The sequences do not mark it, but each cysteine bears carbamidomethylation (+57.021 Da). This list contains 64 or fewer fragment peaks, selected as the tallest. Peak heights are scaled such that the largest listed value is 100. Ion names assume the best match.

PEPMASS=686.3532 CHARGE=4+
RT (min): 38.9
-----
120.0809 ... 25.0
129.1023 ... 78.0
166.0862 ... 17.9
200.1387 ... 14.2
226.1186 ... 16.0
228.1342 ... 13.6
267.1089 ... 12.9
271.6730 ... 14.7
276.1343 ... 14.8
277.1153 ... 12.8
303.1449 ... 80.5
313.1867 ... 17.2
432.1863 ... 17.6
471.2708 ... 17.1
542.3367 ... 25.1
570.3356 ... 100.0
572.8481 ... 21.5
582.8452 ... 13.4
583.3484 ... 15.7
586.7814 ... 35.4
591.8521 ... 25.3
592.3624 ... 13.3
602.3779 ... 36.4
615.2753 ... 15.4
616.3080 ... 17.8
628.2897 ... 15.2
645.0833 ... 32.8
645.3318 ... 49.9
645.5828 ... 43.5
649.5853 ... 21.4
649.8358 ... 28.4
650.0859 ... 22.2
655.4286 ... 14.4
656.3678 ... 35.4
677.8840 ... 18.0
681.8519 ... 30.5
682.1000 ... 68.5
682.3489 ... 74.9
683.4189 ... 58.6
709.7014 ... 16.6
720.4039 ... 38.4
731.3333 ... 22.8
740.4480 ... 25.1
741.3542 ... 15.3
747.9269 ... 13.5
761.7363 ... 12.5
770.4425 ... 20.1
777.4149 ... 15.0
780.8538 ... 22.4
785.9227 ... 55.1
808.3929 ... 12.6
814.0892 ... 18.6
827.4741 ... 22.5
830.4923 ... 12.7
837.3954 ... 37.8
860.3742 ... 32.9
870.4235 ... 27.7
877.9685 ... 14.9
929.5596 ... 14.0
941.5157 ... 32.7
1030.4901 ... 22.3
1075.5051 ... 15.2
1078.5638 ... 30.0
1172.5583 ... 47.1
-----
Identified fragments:
y1 +F	166.0862
y2 +H	303.1449
y3 +E	432.1863
y5 +AI	616.3080
y6 +D	731.3333
y7 +E	860.3742
y9 +SK	1075.5051
y10 +P	1172.5583
y10^2+	586.7814
y13^2+ +EQM	780.8538
y14^2+ +L	837.3954
y18^2+	1030.4901
b5	471.2708
b6 +V	570.3356
b7 +I	683.4189
b8 +G	740.4480
b9 +S	827.4741
b10 +N	941.5157
b12^2+ +KL	591.8521
b13^2+ +E	656.3678
b14^2+ +Q	720.4039
b15^2+ +M	785.9227
b17^2+ +PS	877.9685
b20^3+ +KED	709.7014
b23^3+ +AIE	814.0892
b12-18^2+	582.8452
b15-17^2+	777.4149
a6	542.3367
a7	655.4286
precursor-18^4+	681.8519
precursor-17^4+	682.1000
internal-EH	267.1089
internal-PSK	313.1867
internal-PSKEDA	628.2897
F immonium	120.0809
b12-18^2+ isotope	583.3484
precursor-17^4+ isotope	682.3489
ID: GRVGTVIGSNKLEQMPSKEDAIEHF
Certainty: firm, 99%
Also possible: none close
Modified residues: none
Molecular formula: C118H192N34O39S
Monoisotopic mass: 2741.3807 Da
Mass error: +1.1 ppm
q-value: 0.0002
Precursor neutral mass: 2741.384 Da
Order taken from the database: G1-T5, A21-I22

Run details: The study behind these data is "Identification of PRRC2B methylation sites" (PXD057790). The analysed material came from Homo sapiens. Experimental condition: strain: HEK 293T; extract: chymotrypsin digest. The protease here was chymotrypsin. The peptide ions were fragmented by HCD; the mass spectrometer was Q Exactive.